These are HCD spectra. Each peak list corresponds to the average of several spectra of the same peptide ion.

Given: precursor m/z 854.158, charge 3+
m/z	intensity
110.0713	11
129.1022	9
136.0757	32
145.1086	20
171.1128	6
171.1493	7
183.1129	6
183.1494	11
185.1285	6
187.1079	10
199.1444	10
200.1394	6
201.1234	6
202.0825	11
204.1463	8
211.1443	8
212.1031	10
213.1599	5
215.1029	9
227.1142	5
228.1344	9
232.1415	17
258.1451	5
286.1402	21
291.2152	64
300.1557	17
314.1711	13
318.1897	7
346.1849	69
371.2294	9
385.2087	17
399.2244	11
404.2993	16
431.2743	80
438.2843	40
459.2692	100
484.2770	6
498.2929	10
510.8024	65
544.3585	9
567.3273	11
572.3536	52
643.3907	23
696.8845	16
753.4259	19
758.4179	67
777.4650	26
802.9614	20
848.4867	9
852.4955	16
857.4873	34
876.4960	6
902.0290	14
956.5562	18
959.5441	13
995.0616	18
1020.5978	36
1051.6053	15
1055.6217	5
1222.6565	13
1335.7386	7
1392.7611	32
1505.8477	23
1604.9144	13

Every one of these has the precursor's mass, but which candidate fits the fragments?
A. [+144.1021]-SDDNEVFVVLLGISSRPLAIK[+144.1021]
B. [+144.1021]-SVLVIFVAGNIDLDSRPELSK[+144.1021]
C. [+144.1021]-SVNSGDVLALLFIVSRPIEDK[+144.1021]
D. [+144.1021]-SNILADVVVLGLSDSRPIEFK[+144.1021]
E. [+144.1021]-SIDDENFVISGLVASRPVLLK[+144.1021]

The answer is D.

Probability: 99%
Assignments:
  291.22 y1
  438.28 y2
  567.33 y3
  777.47 y5
  1020.60 y7
  510.80 y7++
  1222.66 y9
  1335.74 y10
  1392.76 y11
  696.88 y11++
  1505.85 y12
  753.43 y12++
  1604.91 y13
  802.96 y13++
  852.50 y14++
  902.03 y15++
  959.54 y16++
  995.06 y17++
  1051.61 y18++
  232.14 b1
  346.18 b2
  459.27 b3
  572.35 b4
  643.39 b5
  758.42 b6
  857.49 b7
  956.56 b8
  1055.62 b9
  204.15 a1
  318.19 a2
  431.27 a3
  544.36 a4
  848.49 precursor-NH3+++
  171.11 internal-LG
  171.15 internal-VV-CO
  183.11 internal-LS-H2O
  183.15 internal-PI-CO
  185.13 internal-LA
  187.11 internal-DV-CO
  199.14 internal-VV
  200.14 internal-NI-CO
  201.12 internal-LS
  211.14 internal-PI
  213.16 internal-VL
  215.10 internal-DV
  228.13 internal-NI
  258.15 internal-GLS
  286.14 internal-ADV
  300.16 internal-LAD
  314.17 internal-DVV
  371.23 internal-LGLS
  385.21 internal-ADVV
  399.22 internal-LADV
  145.11 cleaved tag